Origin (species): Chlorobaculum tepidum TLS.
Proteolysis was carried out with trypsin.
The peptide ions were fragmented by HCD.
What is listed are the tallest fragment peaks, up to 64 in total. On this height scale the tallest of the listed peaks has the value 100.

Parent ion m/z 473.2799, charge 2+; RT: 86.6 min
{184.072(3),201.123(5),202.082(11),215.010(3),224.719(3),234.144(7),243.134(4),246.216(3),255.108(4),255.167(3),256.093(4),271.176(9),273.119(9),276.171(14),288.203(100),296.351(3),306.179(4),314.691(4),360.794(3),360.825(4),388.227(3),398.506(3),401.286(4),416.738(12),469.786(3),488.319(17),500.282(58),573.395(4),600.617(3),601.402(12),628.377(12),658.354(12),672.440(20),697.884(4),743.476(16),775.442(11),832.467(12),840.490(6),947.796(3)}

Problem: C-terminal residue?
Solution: R = arginine.

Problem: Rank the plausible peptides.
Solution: LGFKPDLR - firm

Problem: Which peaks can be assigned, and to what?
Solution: 271.176 (y2-NH3), 276.171 (int(FK)), 288.203 (y2), 306.179 (y5-NH3(2+)), 314.691 (y5(2+)), 388.227 (y6(2+)), 416.738 (y7(2+)), 500.282 (y4), 628.377 (y5), 658.354 (b6), 775.442 (y6), 832.467 (y7)